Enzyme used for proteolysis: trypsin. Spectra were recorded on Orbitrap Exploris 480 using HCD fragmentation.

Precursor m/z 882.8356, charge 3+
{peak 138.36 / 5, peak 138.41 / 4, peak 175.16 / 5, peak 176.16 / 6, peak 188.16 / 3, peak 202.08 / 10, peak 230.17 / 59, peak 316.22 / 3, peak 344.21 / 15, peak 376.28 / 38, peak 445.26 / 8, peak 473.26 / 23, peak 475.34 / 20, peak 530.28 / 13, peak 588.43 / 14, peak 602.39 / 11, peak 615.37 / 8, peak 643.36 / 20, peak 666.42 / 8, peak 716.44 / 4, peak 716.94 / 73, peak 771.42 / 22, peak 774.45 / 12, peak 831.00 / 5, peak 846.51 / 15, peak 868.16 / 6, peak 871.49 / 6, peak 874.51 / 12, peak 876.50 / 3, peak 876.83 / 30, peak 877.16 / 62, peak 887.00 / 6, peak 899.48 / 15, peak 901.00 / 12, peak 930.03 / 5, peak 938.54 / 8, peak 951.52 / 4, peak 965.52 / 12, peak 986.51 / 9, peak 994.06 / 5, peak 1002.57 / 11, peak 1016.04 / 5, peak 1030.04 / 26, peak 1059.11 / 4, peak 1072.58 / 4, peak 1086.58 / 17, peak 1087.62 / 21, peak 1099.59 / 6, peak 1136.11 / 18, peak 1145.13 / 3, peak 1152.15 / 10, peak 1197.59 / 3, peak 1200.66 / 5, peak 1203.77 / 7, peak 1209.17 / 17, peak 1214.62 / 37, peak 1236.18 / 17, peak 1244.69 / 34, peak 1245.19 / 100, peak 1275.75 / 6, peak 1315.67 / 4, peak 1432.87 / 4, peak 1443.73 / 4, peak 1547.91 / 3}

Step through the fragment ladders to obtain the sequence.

Precursor m/z 882.8356, charge 3+, neutral mass 2645.485 Da.

y-ion series, C-terminus onward, starting at 19.018 (water plus a proton):
y1 376.28: +357.26 = K(+229.16)
y2 475.34: +99.06 = V
y3 588.43: +113.09 = L/I
y5 846.51: +258.08 = maybe E + E
y6 1203.77: +357.26 = K(+229.16)
y8 1432.87: +229.10 = tentatively Q + T, order unknown
y9 1547.91: +115.04 = D
Subtracting the last y ion from MH+: 1098.58 = a gap (residues unknown)

Reading from the N-terminal end, the b series starts at a proton (1.007):
b1 344.21: +343.20 = N with the terminal +229.16
b2 473.26: +129.05 = E
b3 530.28: +57.02 = G
b4 643.36: +113.08 = L/I
b5 771.42: +128.06 = Q
b6 899.48: +128.06 = Q
b7 986.51: +87.03 = S
b8 1099.59: +113.08 = L/I
b9 1214.62: +115.03 = D
b10 1315.67: +101.05 = T
b11 1443.73: +128.06 = Q

These singly charged ions give only part of the sequence: (+229.16)-NEGLQQSLDTQK(+229.16){258.08}LVK(+229.16). L stands for leucine or isoleucine, which have the same mass.

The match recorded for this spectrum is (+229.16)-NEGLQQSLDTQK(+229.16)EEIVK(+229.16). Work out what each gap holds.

EE weighs 258.085, for the gap of 258.08.
Its calculated mass is 2645.484 Da, and the precursor gives 2645.485.

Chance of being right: 99%
Fragment ions: whole tag 230.17, a1 316.22, b1 344.21, y1 376.28, a2 445.26, b2 473.26, y2 475.34, b3 530.28, y3 588.43, y6^2 602.39, a4 615.37, b4 643.36, y7^2 666.42, y8^2 716.94, b5 771.42, y9^2 774.45, y10^2 831.00, y5 846.51, a6 871.49, y11^2 874.51, precursor-H2O^3 876.83, precursor-NH3^3 877.16, b6 899.48, b12^2 901.00, y12-NH3^2 930.03, y12^2 938.54, b13^2 965.52, b7 986.51, y13-NH3^2 994.06, y13^2 1002.57, b14^2 1030.04, y14^2 1059.11, b15^2 1086.58, y15^2 1087.62, b8 1099.59, b16^2 1136.11, y16^2 1152.15, b9-NH3 1197.59, y6 1203.77, b9 1214.62, b10 1315.67, y8 1432.87, b11 1443.73, y9 1547.91